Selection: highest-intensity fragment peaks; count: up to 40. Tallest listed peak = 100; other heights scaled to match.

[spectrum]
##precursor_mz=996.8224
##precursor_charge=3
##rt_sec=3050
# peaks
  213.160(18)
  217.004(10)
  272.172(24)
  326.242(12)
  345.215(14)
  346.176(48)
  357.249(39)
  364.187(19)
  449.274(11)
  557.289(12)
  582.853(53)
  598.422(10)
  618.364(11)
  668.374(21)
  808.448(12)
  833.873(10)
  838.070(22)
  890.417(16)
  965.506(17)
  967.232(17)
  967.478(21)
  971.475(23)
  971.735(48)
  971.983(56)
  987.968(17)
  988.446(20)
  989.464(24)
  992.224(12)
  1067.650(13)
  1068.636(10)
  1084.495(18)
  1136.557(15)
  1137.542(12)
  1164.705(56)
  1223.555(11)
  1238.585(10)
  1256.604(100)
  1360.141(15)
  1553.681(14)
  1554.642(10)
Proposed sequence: YSLIPEEEEEKEEAKAEGLEKPDPTK - tentative, 60% or another sequence or form - tentative, 40%
Neutral mass: 2987.445 Da
Annotated peaks: 345.22: y3; 346.18: b3-H2O; 364.19: b3; 557.29: y5; 668.37: y6-NH3; 1256.60: y22++

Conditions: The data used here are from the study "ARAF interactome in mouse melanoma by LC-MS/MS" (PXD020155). organism=Mus musculus. The sample was digested using trypsin. Spectra from Q Exactive HF-X, fragmentation method HCD.